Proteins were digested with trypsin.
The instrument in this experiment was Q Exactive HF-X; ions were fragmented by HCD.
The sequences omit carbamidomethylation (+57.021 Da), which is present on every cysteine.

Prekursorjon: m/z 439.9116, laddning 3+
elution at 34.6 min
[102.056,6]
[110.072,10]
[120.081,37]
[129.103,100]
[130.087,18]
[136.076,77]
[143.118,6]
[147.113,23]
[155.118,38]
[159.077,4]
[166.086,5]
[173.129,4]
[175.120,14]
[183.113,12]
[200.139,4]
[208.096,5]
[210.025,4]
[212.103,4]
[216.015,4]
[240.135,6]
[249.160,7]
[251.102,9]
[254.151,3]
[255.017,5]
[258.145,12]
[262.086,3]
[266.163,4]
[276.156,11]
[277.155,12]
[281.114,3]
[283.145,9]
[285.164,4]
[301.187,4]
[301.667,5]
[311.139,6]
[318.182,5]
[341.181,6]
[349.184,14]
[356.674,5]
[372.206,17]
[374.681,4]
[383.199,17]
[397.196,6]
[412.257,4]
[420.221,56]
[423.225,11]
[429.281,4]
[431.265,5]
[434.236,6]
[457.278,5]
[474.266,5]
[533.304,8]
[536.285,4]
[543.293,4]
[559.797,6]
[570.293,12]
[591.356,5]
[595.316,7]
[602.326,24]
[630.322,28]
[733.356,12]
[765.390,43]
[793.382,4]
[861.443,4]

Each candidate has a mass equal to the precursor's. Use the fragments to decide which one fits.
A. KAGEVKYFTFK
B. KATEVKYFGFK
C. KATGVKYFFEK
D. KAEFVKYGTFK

Option C.

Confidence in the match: high, 99%
Ions assigned:
y1 +K: 147.113
y2 +E: 276.156
y3 +F: 423.225
y4 +F: 570.293
y5 +Y: 733.356
y9^2: 559.797
y10^2 +A: 595.316
b2 +KA: 200.139
b3 +T: 301.187
b5 +GV: 457.278
y1-18: 129.103
y1-17: 130.087
y2-18: 258.145
b2-17: 183.113
b4-17: 341.181
a5: 429.281
p-17^3: 434.236
imm. E: 102.056
imm. F: 120.081
imm. Y: 136.076